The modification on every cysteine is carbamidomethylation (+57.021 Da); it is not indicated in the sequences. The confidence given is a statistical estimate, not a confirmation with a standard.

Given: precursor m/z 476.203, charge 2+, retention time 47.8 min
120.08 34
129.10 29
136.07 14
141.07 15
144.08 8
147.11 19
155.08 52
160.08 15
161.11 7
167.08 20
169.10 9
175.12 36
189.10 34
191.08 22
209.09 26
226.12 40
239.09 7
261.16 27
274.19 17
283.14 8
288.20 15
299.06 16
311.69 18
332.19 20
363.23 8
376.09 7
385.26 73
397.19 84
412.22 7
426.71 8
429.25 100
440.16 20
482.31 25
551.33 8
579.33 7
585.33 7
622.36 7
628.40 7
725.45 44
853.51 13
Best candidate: (pyro)-QPS(ph)FPANK
Chance of being right: 99%
Next best: none close
Calculated monoisotopic mass: 950.3899 Da
Cleavages seen: 6 of 7
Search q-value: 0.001
Taxon: Homo sapiens
Order not fixed by the main ion series: Q1-P2
Peak assignments:
429.25	y4
120.08	immonium F
129.10	y1-H2O
261.16	y2
209.09	b2
191.08	b2-H2O
332.19	y3
147.11	y1
283.14	internal-PAN
412.22	y4-NH3
376.09	b3

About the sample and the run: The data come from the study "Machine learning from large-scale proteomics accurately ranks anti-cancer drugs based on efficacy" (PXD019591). Sample from Homo sapiens. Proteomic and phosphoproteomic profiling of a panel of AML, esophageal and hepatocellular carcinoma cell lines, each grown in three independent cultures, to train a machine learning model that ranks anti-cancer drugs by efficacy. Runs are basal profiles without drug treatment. The peptides come from proteins digested with trypsin. Mass spectrometer used: Q Exactive Plus.